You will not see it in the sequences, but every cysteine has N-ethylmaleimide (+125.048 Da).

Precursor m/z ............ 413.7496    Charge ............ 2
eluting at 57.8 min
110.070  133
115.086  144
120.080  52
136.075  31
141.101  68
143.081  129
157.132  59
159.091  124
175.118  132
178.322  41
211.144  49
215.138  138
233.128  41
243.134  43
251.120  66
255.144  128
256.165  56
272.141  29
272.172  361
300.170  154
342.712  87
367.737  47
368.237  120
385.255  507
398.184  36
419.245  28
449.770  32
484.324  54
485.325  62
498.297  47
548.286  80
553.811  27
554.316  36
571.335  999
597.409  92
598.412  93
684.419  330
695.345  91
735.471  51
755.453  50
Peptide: AALWIPR
Probability correct: 99%
Lower-ranked matches: none close
Modifications: none | Theoretical neutral mass: 825.4861 Da | Bonds covered: 6 of 6 | Measured neutral mass: 825.485 Da | Termini: one end was not made by the enzyme
Annotation:
a2 115.086
b2 143.081
imm. W 159.091
y1 175.118
internal IP 211.144
y2-NH3 255.144
b3 256.165
y2 272.172
internal LW 300.170
y5++ 342.712
y3 385.255
y4-NH3 554.316
y4 571.335
y5 684.419
y6 755.453

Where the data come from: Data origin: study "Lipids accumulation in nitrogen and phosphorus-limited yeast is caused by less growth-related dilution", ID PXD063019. The study covers Yarrowia lipolytica and Rhodotorula toruloides. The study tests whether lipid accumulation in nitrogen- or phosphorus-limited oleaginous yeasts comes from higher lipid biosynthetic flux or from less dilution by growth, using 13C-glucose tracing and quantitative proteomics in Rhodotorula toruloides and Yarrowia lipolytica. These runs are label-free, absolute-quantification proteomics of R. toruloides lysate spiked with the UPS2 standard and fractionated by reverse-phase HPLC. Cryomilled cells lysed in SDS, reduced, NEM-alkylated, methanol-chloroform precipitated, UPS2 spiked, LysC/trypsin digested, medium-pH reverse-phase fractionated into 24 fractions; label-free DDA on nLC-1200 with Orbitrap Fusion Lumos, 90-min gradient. Recorded for this sample: strain: IFO0880; material: cells; method: label-free data-dependent acquisition, Orbitrap Fusion Lumos. Digestion protease: trypsin. Fragmentation used: HCD.